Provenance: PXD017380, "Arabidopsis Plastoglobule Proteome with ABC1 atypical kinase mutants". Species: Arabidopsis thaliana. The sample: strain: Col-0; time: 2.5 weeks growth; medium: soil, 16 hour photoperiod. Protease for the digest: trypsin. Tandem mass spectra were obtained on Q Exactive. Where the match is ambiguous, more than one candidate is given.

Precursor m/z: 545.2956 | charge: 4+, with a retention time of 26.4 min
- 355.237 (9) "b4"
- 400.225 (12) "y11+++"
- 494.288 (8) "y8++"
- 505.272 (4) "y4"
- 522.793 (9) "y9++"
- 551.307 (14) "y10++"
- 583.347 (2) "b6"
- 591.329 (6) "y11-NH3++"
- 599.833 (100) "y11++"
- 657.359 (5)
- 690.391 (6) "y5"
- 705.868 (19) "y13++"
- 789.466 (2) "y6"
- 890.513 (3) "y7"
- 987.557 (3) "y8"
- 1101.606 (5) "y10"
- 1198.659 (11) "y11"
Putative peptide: LVAAIDGQPDPGGPTVK[+57.0215]DSKR
Confidence in the match: fair, 80%
Lower-ranked matches: LVAAIDGQPDPGGPTVKDSK[+57.0215]R [speculative, 5%]
The doubt is over which residue is modified.
Organism: Arabidopsis thaliana
Observed mass: 2177.153 Da